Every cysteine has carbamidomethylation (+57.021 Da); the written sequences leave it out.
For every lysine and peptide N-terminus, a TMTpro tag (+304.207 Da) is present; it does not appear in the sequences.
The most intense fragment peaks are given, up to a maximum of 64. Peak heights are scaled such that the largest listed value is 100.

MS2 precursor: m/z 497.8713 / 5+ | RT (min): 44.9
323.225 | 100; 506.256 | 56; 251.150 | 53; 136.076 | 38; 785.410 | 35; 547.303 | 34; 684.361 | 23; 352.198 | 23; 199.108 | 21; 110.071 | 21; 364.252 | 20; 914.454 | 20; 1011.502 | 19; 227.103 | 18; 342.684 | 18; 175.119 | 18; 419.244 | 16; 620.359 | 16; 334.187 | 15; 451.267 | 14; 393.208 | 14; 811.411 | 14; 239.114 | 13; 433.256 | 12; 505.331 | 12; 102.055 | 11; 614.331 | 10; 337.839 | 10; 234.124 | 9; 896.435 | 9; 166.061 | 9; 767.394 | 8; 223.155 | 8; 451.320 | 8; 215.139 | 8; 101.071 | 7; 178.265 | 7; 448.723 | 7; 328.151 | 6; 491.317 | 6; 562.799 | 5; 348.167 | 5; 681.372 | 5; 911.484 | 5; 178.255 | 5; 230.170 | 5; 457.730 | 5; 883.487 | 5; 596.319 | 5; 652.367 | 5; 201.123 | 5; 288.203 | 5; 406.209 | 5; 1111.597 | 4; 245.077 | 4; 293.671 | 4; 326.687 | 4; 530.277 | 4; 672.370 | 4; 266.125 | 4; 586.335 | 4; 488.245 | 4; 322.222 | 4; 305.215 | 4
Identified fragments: 175.119 y1, 288.203 y2, 419.244 y3, 547.303 y4, 684.361 y5, 342.684 y5^2, 785.410 y6, 393.208 y6^2, 914.454 y7, 457.730 y7^2, 1011.502 y8, 506.256 y8^2, 337.839 y8^3, 562.799 y9^2, 681.372 b9^2, 530.277 y4-NH3, 767.394 y6-H2O, 896.435 y7-H2O, 448.723 y7-H2O^2, 672.370 b9-H2O^2, 199.108 internal PE-CO, 201.123 internal TV, 227.103 internal PE, 239.114 internal HT, 266.125 internal HQ, 328.151 internal PET, 101.071 imm Q, 102.055 imm E, 110.071 imm H, 136.076 imm Y, 305.215 whole tag
Plausible peptides:
1. LHTVYQSVELPETHQMLR | 0.99
Modified residues: only the fixed ones | Formula: C104[13C]7H178N28[15N]2O32S | Monoisotopic mass: 2484.3120 Da | Precursor mass error: +3.3 ppm | Matched intensity: 53% | Backbone bonds with an ion: 9 of 17 | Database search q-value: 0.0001 | From protein: Short-chain specific acyl-CoA dehydrogenase, mitochondrial (Acads, Q07417)

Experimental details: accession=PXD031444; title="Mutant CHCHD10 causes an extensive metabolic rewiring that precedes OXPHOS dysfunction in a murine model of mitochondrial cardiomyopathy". The sample under study is from Mus musculus. Recorded for this sample: material: heart. Proteins were subjected to digestion with trypsin. The mass spectrometer used was Orbitrap Fusion Lumos, with HCD as the fragmentation method.